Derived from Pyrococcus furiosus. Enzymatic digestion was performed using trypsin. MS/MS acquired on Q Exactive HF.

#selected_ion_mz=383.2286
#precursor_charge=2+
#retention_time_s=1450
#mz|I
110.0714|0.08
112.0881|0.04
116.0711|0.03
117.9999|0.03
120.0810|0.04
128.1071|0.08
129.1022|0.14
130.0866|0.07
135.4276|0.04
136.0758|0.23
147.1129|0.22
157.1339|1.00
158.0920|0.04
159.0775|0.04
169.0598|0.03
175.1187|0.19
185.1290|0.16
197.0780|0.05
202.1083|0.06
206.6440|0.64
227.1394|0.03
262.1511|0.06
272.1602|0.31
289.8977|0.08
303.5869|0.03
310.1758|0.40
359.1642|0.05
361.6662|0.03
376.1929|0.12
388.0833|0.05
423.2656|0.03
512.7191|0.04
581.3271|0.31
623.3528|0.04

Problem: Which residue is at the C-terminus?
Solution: Lysine, i.e. K.

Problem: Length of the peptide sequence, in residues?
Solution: Peptide length = 7 residues.

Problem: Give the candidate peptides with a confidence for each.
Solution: ALSALYK (prob. 98%)

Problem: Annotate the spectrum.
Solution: y(1)-H2O at 129.1022 | y(1)-NH3 at 130.0866 | Y immonium at 136.0758 | y(1) at 147.1129 | a(2) at 157.1339 | int(SA) at 159.0775 | b(2) at 185.1290 | b(3) at 272.1602 | y(2) at 310.1758 | y(3) at 423.2656 | y(5) at 581.3271

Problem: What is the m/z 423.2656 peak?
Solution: The ion y(3) accounts for m/z 423.2656: the last 3 residues (LYK), charge 1+.